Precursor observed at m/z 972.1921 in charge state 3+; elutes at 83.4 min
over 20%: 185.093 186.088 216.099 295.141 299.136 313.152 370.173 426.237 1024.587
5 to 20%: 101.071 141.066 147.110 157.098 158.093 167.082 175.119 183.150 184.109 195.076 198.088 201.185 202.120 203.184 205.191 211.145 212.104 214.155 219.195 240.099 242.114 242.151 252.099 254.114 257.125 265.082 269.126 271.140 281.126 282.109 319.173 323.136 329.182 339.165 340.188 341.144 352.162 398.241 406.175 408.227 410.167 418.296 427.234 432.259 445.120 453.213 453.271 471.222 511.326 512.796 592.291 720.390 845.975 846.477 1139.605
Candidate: [Acetyl]-AANATTNPSQLLPLELVDK[iTRAQ8plex]C[Carbamidomethyl]IGSR, 90%
Chemical formula: C118[13C]7H212N35[15N]O41S
Theoretical neutral mass: 2913.5537 Da
Precursor error: +0.3 ppm
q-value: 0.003
Order taken from the database: A1-A2, T6-L12, P13-V17, G22-S23
Annotation: imm(Q) (101.071) | a2 (157.098) | y1-17 (158.093) | b2-18 (167.082) | y1 (175.119) | b2 (185.093) | internal ANA (257.125) | a3 (271.140) | b3-18 (281.126) | b3-17 (282.109) | internal TNP-18 (295.141) | b3 (299.136) | internal TNP (313.152) | y3 (319.173) | internal SQL (329.182) | internal PLE (340.188) | b4-18 (352.162) | b4 (370.173) | internal PSQL (426.237) | internal PSQL+i (427.234) | y4 (432.259) | b5-18 (453.213) | internal LPLE (453.271) | b5 (471.222) | y6^2 (512.796) | y5 (592.291) | y12^2 (845.975) | y12^2+i (846.477) | y6 (1024.587) | y7 (1139.605)

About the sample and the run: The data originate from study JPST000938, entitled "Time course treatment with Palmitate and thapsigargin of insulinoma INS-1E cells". Origin (species): Rattus rattus. Conditions of this sample: material: INS-1E insulinoma cells; strain: INS-1E. Protease used: trypsin. Data were collected with HCD fragmentation on LTQ Orbitrap Velos.